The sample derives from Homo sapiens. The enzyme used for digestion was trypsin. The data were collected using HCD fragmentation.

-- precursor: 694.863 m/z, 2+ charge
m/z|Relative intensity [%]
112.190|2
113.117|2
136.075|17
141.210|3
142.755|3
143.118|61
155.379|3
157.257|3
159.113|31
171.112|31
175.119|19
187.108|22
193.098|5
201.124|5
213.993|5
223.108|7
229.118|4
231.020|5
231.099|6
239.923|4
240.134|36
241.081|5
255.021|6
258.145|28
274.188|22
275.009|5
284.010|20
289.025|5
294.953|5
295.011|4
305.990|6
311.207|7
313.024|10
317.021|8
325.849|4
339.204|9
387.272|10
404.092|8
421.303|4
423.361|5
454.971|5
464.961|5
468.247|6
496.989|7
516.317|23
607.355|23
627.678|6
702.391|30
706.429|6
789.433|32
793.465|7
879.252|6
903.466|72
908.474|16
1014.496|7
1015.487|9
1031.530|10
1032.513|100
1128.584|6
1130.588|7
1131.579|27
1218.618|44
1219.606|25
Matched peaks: 175.119: y1+ +R | 274.188: y2+ +V | 387.272: y3+ +I | 516.317: y4+ +Q[Deamidated] | 702.391: y5+ +W | 789.433: y6+ +S | 903.466: y7+ +N | 1032.513: y8+ +E | 1131.579: y9+ +V | 1218.618: y10+ +S | 171.112: b2+ +GI | 258.145: b3+ +S | 1014.496: y8-H2O+ | 1015.487: y8-NH3+ | 240.134: b3-H2O+ | 339.204: b4-H2O+ | 468.247: b5-H2O+ | 143.118: a2+ | 159.113: int(SV-CO) | 187.108: int(SV) | 201.124: int(IS) | 229.118: int(VE)
Hits:
1) GISVENSWQ[Deamidated]IVR - very high
PTMs: deamidation on Q9
Backbone bonds with an ion: 10 of 11
Source protein: PX domain-containing protein kinase-like protein (PXK, Q7Z7A4)
Protein positions: 43-54
Species: Homo sapiens
Neutral mass: 1387.711 Da